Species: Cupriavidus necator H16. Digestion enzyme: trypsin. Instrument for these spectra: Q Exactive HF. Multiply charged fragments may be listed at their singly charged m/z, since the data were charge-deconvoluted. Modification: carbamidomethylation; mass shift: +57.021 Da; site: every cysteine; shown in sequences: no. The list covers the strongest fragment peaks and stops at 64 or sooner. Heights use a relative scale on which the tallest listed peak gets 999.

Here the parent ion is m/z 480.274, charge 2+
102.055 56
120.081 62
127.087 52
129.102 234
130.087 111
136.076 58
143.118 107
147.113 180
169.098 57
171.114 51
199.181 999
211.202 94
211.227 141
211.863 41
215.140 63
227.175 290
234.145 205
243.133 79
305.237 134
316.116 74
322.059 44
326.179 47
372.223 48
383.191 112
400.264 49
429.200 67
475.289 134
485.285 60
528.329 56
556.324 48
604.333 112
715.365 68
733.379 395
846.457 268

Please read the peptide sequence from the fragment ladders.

Precursor m/z 480.274 at 2+ works out to 958.533 Da neutral mass.

y ladder, read from the C-terminal end, beginning with water plus a proton (19.018):
y1 147.113: +128.095 = K
y2 234.145: +87.032 = S
y ion 475.289: +241.144 = a gap consistent with L/I + Q
y ion 604.333: +129.044 = E
y ion 733.379: +129.046 = E
y ion 846.457: +113.078 = L/I
Remainder from the last y ion to MH+: 113.08 = L/I

From these steps alone: LLEE(241.144 Da)SK. Leu and Ile weigh the same, so both are written L.

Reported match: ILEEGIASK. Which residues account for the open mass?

GIA weighs 241.143, for the gap of 241.144.
The peptide's calculated mass is 958.534 Da.

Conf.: very high, 99%
Peak assignments:
- 147.113: y(1)
- 234.145: y(2)
- 475.289: y(5)
- 604.333: y(6)
- 733.379: y(7)
- 846.457: y(8)
- 227.175: b(2)
- 129.102: y(1)-H2O
- 130.087: y(1)-NH3
- 715.365: y(7)-H2O
- 199.181: a(2)
- 143.118: internal GI-CO
- 171.114: internal GI
- 215.140: internal LE-CO
- 243.133: internal LE
- 316.116: internal EEG
- 429.200: internal LEEG
- 102.055: Imm-E